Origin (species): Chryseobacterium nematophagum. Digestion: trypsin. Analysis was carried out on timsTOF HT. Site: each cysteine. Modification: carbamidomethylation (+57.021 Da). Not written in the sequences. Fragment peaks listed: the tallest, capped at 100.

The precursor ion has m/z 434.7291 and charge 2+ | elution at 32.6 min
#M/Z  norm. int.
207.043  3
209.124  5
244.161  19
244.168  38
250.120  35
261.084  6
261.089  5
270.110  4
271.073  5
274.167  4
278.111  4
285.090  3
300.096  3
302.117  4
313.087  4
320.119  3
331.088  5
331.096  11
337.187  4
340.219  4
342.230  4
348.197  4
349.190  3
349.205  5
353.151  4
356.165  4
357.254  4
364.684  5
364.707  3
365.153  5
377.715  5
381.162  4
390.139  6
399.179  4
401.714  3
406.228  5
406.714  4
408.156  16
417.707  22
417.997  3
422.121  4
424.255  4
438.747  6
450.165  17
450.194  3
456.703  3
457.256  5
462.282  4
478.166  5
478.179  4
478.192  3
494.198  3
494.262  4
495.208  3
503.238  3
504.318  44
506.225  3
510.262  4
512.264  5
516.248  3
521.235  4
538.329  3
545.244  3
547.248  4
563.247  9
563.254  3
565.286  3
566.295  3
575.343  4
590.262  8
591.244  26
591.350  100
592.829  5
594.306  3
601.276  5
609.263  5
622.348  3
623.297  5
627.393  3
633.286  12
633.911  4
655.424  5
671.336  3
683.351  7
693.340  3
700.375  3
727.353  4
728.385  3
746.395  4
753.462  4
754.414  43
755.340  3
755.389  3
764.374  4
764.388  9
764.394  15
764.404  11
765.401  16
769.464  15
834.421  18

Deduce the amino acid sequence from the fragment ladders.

A neutral mass of 867.444 Da follows from the precursor at m/z 434.7291 with charge 2+.

From the C-terminus, the y series, with water plus one proton (19.018) as its origin:
y2 244.168: +225.150 = a gap that could be K + P
y3 357.254: +113.086 = L/I
y4 504.318: +147.064 = F
y5 591.350: +87.032 = S
y6 754.414: +163.064 = Y
Delta (MH+ - last y): 114.04 = N

That gives NYSFL<225.150>; these steps do not settle the rest. I and L are not distinguished.

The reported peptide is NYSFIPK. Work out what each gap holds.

PK weighs 225.148, for the gap of 225.150.
The peptide's calculated mass is 867.449 Da.

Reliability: almost certain, 98%
Annotation: 244.168 y2; 357.254 y3; 504.318 y4; 591.350 y5; 754.414 y6; 377.715 y6²⁺; 278.111 b2; 340.219 y3-NH3; 261.089 b2-NH3; 494.198 b4-H2O; 250.120 a2